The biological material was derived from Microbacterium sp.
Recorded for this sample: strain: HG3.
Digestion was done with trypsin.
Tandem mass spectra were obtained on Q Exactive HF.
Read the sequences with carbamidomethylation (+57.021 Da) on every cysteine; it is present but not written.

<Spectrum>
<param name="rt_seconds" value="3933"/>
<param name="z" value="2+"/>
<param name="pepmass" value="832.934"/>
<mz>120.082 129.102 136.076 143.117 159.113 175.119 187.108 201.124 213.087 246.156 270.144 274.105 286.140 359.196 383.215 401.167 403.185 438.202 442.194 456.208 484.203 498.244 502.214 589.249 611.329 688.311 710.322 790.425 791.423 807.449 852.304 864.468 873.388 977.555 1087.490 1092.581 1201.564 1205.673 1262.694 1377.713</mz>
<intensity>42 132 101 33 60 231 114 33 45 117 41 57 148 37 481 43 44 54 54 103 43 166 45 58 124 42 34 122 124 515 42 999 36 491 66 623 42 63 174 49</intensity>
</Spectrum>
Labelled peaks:
a2	159.113
y1	175.119
b2	187.108
y2	246.156
b3-H2O	270.144
internal TDG	274.105
internal DGL	286.140
y3	383.215
internal DGLD	401.167
b4	403.185
b5-H2O	442.194
y4	498.244
y5	611.329
b7	688.311
y7-NH3	790.425
y7-NH3 iso1	791.423
y7	807.449
y8	864.468
y9	977.555
y10	1092.581
y11	1205.673
y12	1262.694
y13	1377.713
Match: VSTDGLDLGPVLDHAR - 99%
Formula: C71H117N21O25
Monoisotopic mass: 1663.8529 Da
Measured neutral mass: 1663.853 Da
Residues the ladder does not order: V1-S2, P10-V11